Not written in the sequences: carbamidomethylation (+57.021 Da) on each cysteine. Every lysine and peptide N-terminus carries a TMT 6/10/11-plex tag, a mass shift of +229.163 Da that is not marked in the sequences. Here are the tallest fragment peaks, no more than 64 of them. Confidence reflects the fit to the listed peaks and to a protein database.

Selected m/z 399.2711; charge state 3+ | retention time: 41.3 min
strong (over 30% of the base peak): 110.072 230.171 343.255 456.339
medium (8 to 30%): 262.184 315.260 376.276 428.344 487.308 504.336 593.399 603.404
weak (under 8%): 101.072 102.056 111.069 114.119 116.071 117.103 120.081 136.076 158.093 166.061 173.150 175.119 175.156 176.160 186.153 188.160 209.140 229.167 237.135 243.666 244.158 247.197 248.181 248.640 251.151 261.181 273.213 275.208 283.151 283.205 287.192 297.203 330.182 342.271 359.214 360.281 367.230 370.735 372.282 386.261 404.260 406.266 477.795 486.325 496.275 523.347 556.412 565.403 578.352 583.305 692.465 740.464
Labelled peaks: y1+ +K (376.276) | y4+ +GGI (603.404) | b1+ +H (367.230) | b3+ +LI (593.399) | b3++ (297.203) | a3+ (565.403) | imm H (110.072) | cleaved tag (230.171)
First choice: HLIGGIK
How sure: 30%
Runners-up: nothing close
Neutral mass: 1194.791 Da

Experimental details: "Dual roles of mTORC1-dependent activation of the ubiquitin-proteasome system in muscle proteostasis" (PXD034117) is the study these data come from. The sample material stems from Mus musculus. Protease for the digest: trypsin. Data were collected on Q Exactive HF.